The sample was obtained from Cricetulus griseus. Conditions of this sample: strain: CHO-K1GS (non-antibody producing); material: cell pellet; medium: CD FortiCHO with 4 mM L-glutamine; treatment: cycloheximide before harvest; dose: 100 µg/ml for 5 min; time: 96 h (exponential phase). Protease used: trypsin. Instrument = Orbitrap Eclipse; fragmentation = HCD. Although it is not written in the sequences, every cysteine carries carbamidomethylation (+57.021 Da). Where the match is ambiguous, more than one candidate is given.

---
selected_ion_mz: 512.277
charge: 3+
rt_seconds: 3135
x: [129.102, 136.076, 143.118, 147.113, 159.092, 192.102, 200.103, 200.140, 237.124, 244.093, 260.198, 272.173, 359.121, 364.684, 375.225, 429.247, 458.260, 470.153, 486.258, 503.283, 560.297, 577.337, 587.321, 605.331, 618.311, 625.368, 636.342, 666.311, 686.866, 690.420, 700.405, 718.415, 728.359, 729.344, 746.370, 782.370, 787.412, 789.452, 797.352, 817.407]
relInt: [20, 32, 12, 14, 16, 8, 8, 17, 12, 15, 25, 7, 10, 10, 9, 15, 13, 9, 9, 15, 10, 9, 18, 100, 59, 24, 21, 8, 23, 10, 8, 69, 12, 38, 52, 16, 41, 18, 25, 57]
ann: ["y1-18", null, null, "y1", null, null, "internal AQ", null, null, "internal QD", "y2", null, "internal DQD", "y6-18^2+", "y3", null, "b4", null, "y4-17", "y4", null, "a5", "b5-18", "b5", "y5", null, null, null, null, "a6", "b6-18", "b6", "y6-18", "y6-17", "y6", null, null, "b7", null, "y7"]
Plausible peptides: {"KLESFLAQDQDLK": "very high"}
Molecular formula: C68H111N17O23 | Calculated monoisotopic mass: 1533.8039 Da